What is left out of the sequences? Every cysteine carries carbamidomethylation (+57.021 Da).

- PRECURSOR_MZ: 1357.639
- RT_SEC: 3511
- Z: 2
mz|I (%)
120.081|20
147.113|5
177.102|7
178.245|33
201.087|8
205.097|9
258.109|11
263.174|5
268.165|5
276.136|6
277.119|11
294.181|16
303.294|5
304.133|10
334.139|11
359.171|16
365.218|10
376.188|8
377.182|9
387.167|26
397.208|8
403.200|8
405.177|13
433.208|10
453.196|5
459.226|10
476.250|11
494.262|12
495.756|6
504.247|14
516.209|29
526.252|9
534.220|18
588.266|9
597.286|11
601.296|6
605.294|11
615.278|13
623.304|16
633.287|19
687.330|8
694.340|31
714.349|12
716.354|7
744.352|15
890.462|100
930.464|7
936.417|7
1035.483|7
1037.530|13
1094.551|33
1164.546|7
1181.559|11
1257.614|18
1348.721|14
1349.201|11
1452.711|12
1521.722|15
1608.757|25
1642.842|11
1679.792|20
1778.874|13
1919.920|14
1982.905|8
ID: EAGFEVVGM(+15.99)VASYTYGFPVAEEAFK (very high, 99%)
Formula: C126H180N26O39S; Intensity explained: 75%; Residues the ladder does not order: E1-A2, G8-M9, Y13-T14, P18-V19
Assigned peaks:
m/z 120.081: immonium F
m/z 147.113: y1
m/z 177.102: internal GF-28
m/z 201.087: b2
m/z 205.097: internal GF
m/z 258.109: b3
m/z 268.165: internal PVA
m/z 276.136: internal AGF
m/z 277.119: internal FE
m/z 294.181: y2
m/z 304.133: internal VGM(+15.99)
m/z 334.139: internal GFE
m/z 365.218: y3
m/z 376.188: internal FEV
m/z 377.182: a4
m/z 387.167: b4-18
m/z 397.208: internal PVAE
m/z 403.200: internal VVGM(+15.99)
m/z 405.177: b4
m/z 433.208: internal GFEV
m/z 476.250: y4-18
m/z 494.262: y4
m/z 516.209: b5-18
m/z 526.252: internal PVAEE
m/z 534.220: b5
m/z 597.286: internal PVAEEA
m/z 605.294: y5-18
m/z 615.278: b6-18
m/z 623.304: y5
m/z 633.287: b6
m/z 694.340: y6
m/z 714.349: b7-18
m/z 890.462: y8
m/z 936.417: b9
m/z 1035.483: b10
m/z 1037.530: y9
m/z 1094.551: y10
m/z 1257.614: y11
m/z 1521.722: y13
m/z 1608.757: y14
m/z 1679.792: y15
m/z 1778.874: y16
m/z 1982.905: y18

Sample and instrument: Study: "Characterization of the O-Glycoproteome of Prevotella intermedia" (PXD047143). Material from Prevotella intermedia ATCC 25611 = DSM 20706 was analysed. The protein sample was treated with trypsin for digestion. Spectrometer: Orbitrap Fusion Lumos.